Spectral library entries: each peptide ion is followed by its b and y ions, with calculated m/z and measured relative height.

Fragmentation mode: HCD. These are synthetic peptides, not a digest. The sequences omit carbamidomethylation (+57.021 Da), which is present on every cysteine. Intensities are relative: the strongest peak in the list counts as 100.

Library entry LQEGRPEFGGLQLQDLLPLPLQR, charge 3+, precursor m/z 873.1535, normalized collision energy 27
175.1190/2% "y1"
242.1499/5% "b2"
362.2292/8% "y6^2+"
371.1925/1% "b3"
418.7713/2% "y7^2+"
513.3143/16% "y4"
536.2645/1% "b10^2+"
584.3151/4% "b5"
592.8066/3% "b11^2+"
626.3984/2% "y5"
656.8359/14% "b12^2+"
713.3779/9% "b13^2+"
723.4512/100% "y6"
777.4072/6% "b14^2+"
810.4105/1% "b7"
834.9207/31% "b15^2+"
836.5353/18% "y7"
891.4626/21% "b16^2+"
948.0047/14% "b17^2+"
949.6193/7% "y8"
957.4789/2% "b8"
1014.5003/1% "b9"
1064.6462/12% "y9"
1071.5217/3% "b10"
1124.1340/1% "y20^2+"
1184.6058/8% "b11"
1188.6554/2% "y21^2+"
1192.7048/8% "y10"
1305.7889/3% "y11"
1312.6644/9% "b12"
1425.7485/3% "b13"
1781.9181/1% "b16"
1895.0022/2% "b17"

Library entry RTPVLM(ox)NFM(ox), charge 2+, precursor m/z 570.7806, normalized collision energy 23
166.0532/100% "y1"
258.1561/45% "b2"
313.1216/49% "y2"
357.7020/7% "b6^2+"
414.7234/21% "b7^2+"
427.1646/32% "y3"
454.2773/62% "b4"
488.2577/43% "b8^2+"
567.3613/67% "b5"
574.2000/40% "y4"
687.2841/37% "y5"
714.3967/55% "b6"
828.4396/65% "b7"
883.4052/35% "y7"
975.5081/92% "b8"

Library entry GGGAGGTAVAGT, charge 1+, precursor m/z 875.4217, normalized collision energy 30
243.1088/25% "b4"
248.1241/6% "y3"
300.1302/16% "b5"
347.1925/9% "y4"
357.1517/22% "b6"
418.2296/6% "y5"
458.1994/28% "b7"
529.2365/100% "b8"
628.3049/81% "b9"
633.3203/6% "y8"
699.3420/59% "b10"
704.3574/3% "y9"
756.3635/16% "b11"

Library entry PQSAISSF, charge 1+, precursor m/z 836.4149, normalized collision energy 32
226.1186/68% "b2"
313.1506/56% "b3"
340.1503/9% "y3"
384.1878/100% "b4"
497.2718/31% "b5"
584.3038/7% "b6"

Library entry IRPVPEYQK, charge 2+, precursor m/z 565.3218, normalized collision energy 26
147.1128/51% "y1"
270.1924/48% "b2"
275.1714/19% "y2"
346.7081/5% "b6^2+"
428.2398/8% "b7^2+"
430.7292/6% "y7^2+"
438.2347/41% "y3"
466.3136/61% "b4"
492.2691/11% "b8^2+"
508.7798/8% "y8^2+"
664.3301/43% "y5"
692.4090/100% "b6"
855.4723/76% "b7"
860.4512/63% "y7"
983.5309/82% "b8"

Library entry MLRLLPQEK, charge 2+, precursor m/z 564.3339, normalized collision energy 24
147.1128/33% "y1"
276.1554/30% "y2"
401.2329/9% "b3"
426.7598/8% "b7^2+"
491.2811/16% "b8^2+"
501.2667/74% "y4"
514.3170/4% "b4"
614.3508/3% "y5"
627.4011/100% "b5"
724.4539/3% "b6"
727.4349/4% "y6"
852.5124/51% "b7"
981.5550/59% "b8"

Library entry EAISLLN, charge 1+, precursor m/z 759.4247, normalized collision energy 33
201.0870/87% "b2"
246.1448/12% "y2"
314.1711/100% "b3"
401.2031/19% "b4"
446.2609/12% "y4"
514.2871/10% "b5"

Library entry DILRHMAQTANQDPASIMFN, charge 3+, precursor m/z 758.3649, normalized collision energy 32
133.0608/51% "y1"
229.1183/12% "b2"
280.1292/36% "y2"
318.1848/3% "b5^2+"
411.1697/4% "y3"
569.2953/5% "b10^2+"
626.3168/11% "b11^2+"
635.3624/10% "b5"
690.3461/18% "b12^2+"
747.8596/100% "b13^2+"
766.4028/6% "b6"
796.3859/8% "b14^2+"
831.9045/25% "b15^2+"
837.4399/8% "b7"
875.4205/26% "b16^2+"
931.9625/10% "b17^2+"
965.4985/9% "b8"
997.4828/8% "b18^2+"
1137.5834/4% "b10"
1494.7118/4% "b13"

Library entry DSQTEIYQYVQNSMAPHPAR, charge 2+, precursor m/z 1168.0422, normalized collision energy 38
175.1190/64% "y1"
203.0663/19% "b2"
246.1561/8% "y2"
331.1248/27% "b3"
343.2088/89% "y3"
432.1725/42% "b4"
480.2677/18% "y4"
561.2151/31% "b5"
577.3205/100% "y5"
648.3576/37% "y6"
674.2991/19% "b6"
779.3981/18% "y7"
866.4301/38% "y8"
980.4731/50% "y9"
1108.5316/61% "y10"
1207.6001/61% "y11"
1370.6633/41% "y12"
1498.7219/13% "y13"

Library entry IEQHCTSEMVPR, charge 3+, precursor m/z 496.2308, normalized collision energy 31
136.5895/2% "y2^2+"
175.1190/18% "y1"
186.1237/1% "y3^2+"
243.1339/21% "b2"
251.6440/2% "y4^2+"
272.1717/83% "y2"
334.6447/2% "b5^2+"
371.2401/42% "y3"
385.1685/2% "b6^2+"
493.2058/2% "b8^2+"
502.2806/100% "y4"
508.2514/6% "b4"
558.7499/54% "y9^2+"
631.3232/51% "y5"
668.2820/6% "b5"
687.3005/32% "y11^2+"
718.3552/48% "y6"
769.3298/5% "b6"
819.4029/35% "y7"
856.3618/4% "b7"
979.4336/45% "y8"
985.4044/13% "b8"
1116.4924/12% "y9"

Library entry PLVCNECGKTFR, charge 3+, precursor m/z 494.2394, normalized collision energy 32
175.1190/14% "y1"
211.1441/47% "b2"
310.2125/4% "b3"
322.1874/11% "y2"
384.6947/18% "y6^2+"
423.2350/33% "y3"
470.2432/3% "b4"
506.2375/19% "y8^2+"
551.3300/5% "y4"
586.2528/100% "y9^2+"
608.3515/34% "y5"
635.7870/77% "y10^2+"
692.3290/36% "y11^2+"
768.3821/38% "y6"
897.4247/21% "y7"
1011.4677/42% "y8"
1171.4983/23% "y9"

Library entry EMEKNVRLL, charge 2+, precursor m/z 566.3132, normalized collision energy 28
132.1019/3% "y1"
245.1860/7% "y2"
261.0904/20% "b2"
371.7503/26% "y6^2+"
390.1329/7% "b3"
401.2871/23% "y3"
436.2716/32% "y7^2+"
444.2238/16% "b7^2+"
500.3555/33% "y4"
500.7658/35% "b8^2+"
501.7919/44% "y8^2+"
518.2279/1% "b4"
614.3984/100% "y5"
632.2708/4% "b5"
731.3392/3% "b6"
742.4934/56% "y6"
871.5359/62% "y7"
887.4404/3% "b7"
1000.5244/2% "b8"
1002.5765/2% "y8"

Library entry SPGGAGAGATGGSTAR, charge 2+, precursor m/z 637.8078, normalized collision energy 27
175.1190/5% "y1"
185.0921/20% "b2"
242.1135/14% "b3"
246.1561/2% "y2"
299.1350/20% "b4"
347.2037/3% "y3"
370.1721/51% "b5"
427.1936/12% "b6"
434.2358/3% "y4"
453.2254/3% "y11^2+"
488.7440/2% "y12^2+"
491.2572/6% "y5"
498.2307/37% "b7"
517.2547/4% "y13^2+"
545.7654/13% "y14^2+"
548.2787/27% "y6"
555.2521/7% "b8"
594.2918/91% "y15^2+"
626.2892/13% "b9"
649.3264/42% "y7"
720.3635/22% "y8"
727.3369/7% "b10"
777.3849/100% "y9"
784.3584/2% "b11"
848.4221/32% "y10"
905.4435/94% "y11"
976.4807/23% "y12"
1033.5021/18% "y13"
1090.5236/41% "y14"
1100.4967/2% "b15"